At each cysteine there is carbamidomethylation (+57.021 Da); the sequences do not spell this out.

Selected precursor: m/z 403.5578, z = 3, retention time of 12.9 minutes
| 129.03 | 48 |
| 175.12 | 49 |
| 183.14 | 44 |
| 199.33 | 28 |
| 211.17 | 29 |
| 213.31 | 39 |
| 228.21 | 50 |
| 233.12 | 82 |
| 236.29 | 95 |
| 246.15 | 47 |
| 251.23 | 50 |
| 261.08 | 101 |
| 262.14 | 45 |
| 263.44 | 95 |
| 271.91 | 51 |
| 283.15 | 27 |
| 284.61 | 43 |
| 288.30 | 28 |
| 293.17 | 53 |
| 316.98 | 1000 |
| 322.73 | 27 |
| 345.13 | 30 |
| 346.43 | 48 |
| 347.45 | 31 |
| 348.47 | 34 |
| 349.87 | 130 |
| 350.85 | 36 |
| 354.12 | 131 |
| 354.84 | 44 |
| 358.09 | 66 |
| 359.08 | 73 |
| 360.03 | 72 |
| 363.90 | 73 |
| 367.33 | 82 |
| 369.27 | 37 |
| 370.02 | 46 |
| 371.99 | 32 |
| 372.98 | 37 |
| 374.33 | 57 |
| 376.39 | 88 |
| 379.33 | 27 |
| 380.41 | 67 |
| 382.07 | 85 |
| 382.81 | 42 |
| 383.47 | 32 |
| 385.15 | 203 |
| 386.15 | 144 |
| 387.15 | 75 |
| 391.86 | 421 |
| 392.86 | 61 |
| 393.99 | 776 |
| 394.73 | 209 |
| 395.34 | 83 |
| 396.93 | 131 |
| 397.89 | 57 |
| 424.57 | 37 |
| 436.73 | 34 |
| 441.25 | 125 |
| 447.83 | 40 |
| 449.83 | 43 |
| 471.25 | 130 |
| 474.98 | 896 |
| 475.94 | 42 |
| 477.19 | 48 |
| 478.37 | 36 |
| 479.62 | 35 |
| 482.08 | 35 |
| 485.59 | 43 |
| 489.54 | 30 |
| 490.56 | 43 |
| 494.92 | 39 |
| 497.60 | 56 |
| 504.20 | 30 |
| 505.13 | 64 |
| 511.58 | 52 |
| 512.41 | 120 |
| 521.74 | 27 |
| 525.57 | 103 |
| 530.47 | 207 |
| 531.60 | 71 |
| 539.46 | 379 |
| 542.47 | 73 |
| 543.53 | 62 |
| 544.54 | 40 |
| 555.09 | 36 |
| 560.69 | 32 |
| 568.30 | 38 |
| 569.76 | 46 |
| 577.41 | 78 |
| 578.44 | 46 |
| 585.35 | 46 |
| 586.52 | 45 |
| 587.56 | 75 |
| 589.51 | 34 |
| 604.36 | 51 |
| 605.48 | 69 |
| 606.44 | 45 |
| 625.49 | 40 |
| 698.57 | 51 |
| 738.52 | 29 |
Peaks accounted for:
175.12,y1 +R
246.15,y2 +A
374.33,y3 +K
471.25,y4 +P
236.29,y4^2+
585.35,y5 +N
349.87,y6^2+ +L
474.98,y8^2+ +HL
316.98,y8^3+
539.46,y9^2+ +E
261.08,b2 +ME
530.47,y9-18^2+
233.12,a2
ID: MEHLLNPKAR
Confidence: confident, 99%
Mods: none
Monoisotopic mass: 1207.6496 Da
Explained intensity: 35%
Cleavages seen: 8 of 9
Source protein: Probable N-acetyl-LL-diaminopimelate aminotransferase (dapX, P16524)
Protein positions: 1-10
Organism: Bacillus subtilis
Observed mass: 1207.652 Da
Order taken from the database: H3-L4

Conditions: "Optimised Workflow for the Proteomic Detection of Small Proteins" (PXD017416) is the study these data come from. The sample was sourced from Bacillus subtilis subsp. subtilis str. 168. Conditions of this sample: strain: 168 trp+; material: cells (intracellular proteins); extract: Arg-C digest; method: LTQ Orbitrap Elite, CID. Fragmentation used: CID. Expect fragment mass errors of up to 0.5 m/z.